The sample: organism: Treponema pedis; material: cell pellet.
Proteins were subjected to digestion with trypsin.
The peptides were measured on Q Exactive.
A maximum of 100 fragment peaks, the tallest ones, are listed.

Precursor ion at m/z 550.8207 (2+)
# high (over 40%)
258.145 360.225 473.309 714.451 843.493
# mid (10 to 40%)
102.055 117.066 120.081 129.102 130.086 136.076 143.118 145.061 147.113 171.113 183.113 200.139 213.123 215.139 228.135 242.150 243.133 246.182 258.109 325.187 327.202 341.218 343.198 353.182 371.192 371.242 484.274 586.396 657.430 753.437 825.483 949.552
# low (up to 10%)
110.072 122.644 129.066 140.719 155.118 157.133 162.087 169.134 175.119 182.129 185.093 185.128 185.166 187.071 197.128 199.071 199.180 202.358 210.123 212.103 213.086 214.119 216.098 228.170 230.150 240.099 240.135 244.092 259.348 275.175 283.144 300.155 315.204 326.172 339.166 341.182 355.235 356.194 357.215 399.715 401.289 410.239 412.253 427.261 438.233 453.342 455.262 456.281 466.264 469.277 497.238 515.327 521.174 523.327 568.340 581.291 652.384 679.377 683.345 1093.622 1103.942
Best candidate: SGLEGAILNVK
Confidence: confident, 99%
Mods: none | Calculated monoisotopic mass: 1099.6237 Da | Mass error: +2.8 ppm | Bond coverage: 9 of 10 | Protein match: Formiminotransferase-cyclodeaminase (TPE_0399, S5ZS57) | Neutral mass: 1099.627 Da
Ions assigned:
102.06 E immonium
117.07 a2
129.07 GA internal
129.10 y1-H2O
130.09 y1-NH3
143.12 GL-CO internal
145.06 b2
147.11 y1
157.13 AI-CO internal
171.11 GL internal
185.13 AI internal
187.07 EG internal
214.12 NV internal
215.14 LE-CO internal
228.17 y2-H2O
230.15 a3
240.10 EGA-H2O internal
240.14 b3-H2O
242.15 GAI internal
243.13 LE internal
246.18 y2
258.11 EGA internal
258.15 b3
300.16 GLE internal
327.20 LNV internal
341.22 ILN internal
343.20 y3-NH3
355.24 GAIL internal
360.23 y3
371.19 LEGA internal
412.25 AILN internal
456.28 y4-NH3
473.31 y4
497.24 b6-H2O
586.40 y5
657.43 y6
714.45 y7
825.48 y8-H2O
843.49 y8
Looks chimeric with: QVPDTNEIKIDPVTHNLIR [z=4] - y1 175.12, b2 228.14, b3 325.19, y3 401.29, y4 515.33, y6 753.44